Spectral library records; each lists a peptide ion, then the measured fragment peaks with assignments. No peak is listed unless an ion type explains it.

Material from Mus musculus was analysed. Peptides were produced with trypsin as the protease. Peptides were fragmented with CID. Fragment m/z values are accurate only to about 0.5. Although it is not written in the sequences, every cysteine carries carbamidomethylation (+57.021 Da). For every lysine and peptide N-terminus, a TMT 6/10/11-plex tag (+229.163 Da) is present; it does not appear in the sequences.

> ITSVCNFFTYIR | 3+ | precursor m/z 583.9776
451.14	12 (y3)
480.81	6 (y7++)
526.34	100 (b7++)
552.21	37 (y4)
553.13	12 (y4 iso1)
560.91	17 (y8++)
578.17	53 (precursor-H2O+++)
599.99	21 (b8++)
630.16	14 (b4)
650.72	14 (b9++)
699.18	50 (y5)
700.19	17 (y5 iso1)
788.55	18 (b11++)
790.15	6 (b5)
904.26	6 (b6)
P(correct): 0.99

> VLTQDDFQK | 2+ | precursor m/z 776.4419
329.24	31 (b1)
376.18	25 (y1)
442.26	38 (b2)
505.18	14 (y6++)
543.25	25 (b3)
612.58	29 (y8++)
651.28	100 (y3)
671.35	17 (b4)
766.35	80 (y4)
786.28	56 (b5)
881.33	21 (y5)
901.35	86 (b6)
1009.47	25 (y6)
1110.44	45 (y7)
1176.62	26 (b8)
1223.53	65 (y8)
P(correct): 0.99

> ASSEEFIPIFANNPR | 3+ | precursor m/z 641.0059
272.18	8 (y2)
386.18	3 (y3)
440.71	18 (b6++)
464.86	100 (y8++)
483.28	3 (y4-NH3)
497.31	58 (b7++)
500.17	8 (y4)
521.36	4 (y9++)
545.78	7 (b8++)
571.25	8 (y5)
602.44	9 (b9++)
635.11	4 (precursor-H2O+++)
675.75	10 (b10++)
711.40	11 (b11++)
718.22	11 (y6)
733.25	6 (b5)
825.40	25 (b13++)
831.42	2 (y7)
880.42	30 (b6)
928.35	55 (y8)
929.51	11 (y8 iso1)
993.56	58 (b7)
P(correct): 0.99

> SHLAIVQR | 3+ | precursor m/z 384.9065
258.27	4 (y4++)
284.28	60 (b3++)
303.23	10 (y2)
319.85	100 (b4++)
376.16	53 (b5++)
379.21	9 (precursor-H2O+++)
402.28	37 (y3)
454.26	75 (b2)
455.35	6 (b2 iso1)
489.91	4 (b7++)
515.33	61 (y4)
516.30	9 (y4 iso1)
567.30	4 (b3)
586.34	52 (y5)
638.34	8 (b4)
P(correct): 0.99